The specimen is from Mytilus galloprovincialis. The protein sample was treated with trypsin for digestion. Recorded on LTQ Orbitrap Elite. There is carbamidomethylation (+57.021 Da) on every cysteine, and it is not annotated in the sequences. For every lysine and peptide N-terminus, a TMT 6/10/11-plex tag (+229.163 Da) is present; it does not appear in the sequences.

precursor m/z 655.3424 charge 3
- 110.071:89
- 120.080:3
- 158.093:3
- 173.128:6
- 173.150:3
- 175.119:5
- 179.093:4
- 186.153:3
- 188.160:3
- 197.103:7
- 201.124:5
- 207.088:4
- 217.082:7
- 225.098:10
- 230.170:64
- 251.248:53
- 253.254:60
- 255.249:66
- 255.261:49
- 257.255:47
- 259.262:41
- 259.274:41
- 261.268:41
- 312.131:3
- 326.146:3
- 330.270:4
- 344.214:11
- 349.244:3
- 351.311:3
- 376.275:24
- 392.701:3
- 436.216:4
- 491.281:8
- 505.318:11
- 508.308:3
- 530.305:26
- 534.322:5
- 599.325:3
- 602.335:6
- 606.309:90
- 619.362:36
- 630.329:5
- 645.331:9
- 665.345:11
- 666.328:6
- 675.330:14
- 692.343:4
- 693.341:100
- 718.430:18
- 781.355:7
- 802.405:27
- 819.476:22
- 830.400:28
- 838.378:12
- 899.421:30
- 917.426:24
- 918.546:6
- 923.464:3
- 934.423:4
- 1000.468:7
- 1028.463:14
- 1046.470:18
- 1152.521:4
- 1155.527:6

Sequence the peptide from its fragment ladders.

The precursor has m/z 655.3424 and charge 3+, which gives a neutral mass of 1963.005 Da.

From the C-terminus, the y series, with water plus one proton (19.018) as its origin:
y1 376.275: +357.257 = K(+229.16)
y2 505.318: +129.043 = E
y3 619.362: +114.044 = N
y4 718.430: +99.068 = V
y5 819.476: +101.046 = T
y6 918.546: +99.070 = V
From the end of the y ladder to the whole peptide (MH+): 1045.47 = a gap, left open

We read the b series from the N-terminus, starting from a proton (1.007):
b1 344.214: +343.207 = N with the terminal +229.16
b2 491.281: +147.067 = F
b3 606.309: +115.028 = D
b4 693.341: +87.032 = S
b5 830.400: +137.059 = H
b6 917.426: +87.026 = S
b7 1046.470: +129.044 = E

The matched peptide reads NFDSHSEVTVNEK and has a calculated mass of 1963.005 Da.

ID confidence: very strong
Annotation:
110.071 → imm(H)
120.080 → imm(F)
173.128 → internal VT-CO
197.103 → internal SH-CO
201.124 → internal VT
207.088 → internal SH-H2O
217.082 → internal SE
225.098 → internal SH
230.170 → cleaved tag
312.131 → internal SHS
344.214 → b1
376.275 → y1
491.281 → b2
505.318 → y2
602.335 → y3-NH3
606.309 → b3
619.362 → y3
665.345 → a4
675.330 → b4-H2O
693.341 → b4
718.430 → y4
802.405 → a5
819.476 → y5
830.400 → b5
899.421 → b6-H2O
917.426 → b6
918.546 → y6
1028.463 → b7-H2O
1046.470 → b7